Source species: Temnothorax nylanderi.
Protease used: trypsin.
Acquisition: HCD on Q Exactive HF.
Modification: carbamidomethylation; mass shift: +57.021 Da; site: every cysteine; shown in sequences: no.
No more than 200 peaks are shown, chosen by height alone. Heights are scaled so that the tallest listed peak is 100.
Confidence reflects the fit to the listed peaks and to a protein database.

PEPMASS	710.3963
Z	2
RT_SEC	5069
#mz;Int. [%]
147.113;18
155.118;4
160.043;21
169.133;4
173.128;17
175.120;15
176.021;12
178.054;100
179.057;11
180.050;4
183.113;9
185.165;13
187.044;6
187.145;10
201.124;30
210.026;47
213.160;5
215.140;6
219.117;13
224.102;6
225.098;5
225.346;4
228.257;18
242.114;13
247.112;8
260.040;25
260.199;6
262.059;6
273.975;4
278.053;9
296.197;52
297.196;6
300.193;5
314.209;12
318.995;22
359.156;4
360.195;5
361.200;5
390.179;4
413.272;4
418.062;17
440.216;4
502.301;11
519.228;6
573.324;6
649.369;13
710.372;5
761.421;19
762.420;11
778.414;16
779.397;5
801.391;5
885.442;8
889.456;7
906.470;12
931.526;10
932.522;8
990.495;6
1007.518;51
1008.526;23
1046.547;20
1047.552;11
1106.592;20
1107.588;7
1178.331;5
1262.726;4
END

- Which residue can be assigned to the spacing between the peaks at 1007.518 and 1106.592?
  The gap is 99.074, which matches valine (V), residue mass 99.068.

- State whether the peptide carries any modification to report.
  No, none to report.

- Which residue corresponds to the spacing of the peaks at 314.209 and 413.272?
  Observed difference: 99.063. Matching residue: valine (V). Residue mass: 99.068.

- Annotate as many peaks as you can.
  y1+: 147.113
a2+: 173.128
b2-H2O+: 183.113
b2+: 201.124
y2+: 260.199
b3-H2O+: 296.197
int(SLV): 300.193
b3+: 314.209
int(TQE): 359.156
int(FNQ): 390.179
b4+: 413.272
y4+: 502.301
y5+: 649.369
y6+: 778.414
y7+: 906.470
y8-NH3+: 990.495
y8+: 1007.518
y8+ iso1: 1008.526
y9+: 1106.592
y9+ iso1: 1107.588

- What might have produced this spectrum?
  * LSLVTQEFNQIK (confidence 0.99)

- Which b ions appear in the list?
  b2, b3 and b4.

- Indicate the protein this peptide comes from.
  Centromere-associated protein E isoform X1 (LOC112452028, A0A6J1PEB3, Temnothorax curvispinosus), residues 476 to 487.

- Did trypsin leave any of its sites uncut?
  It has none.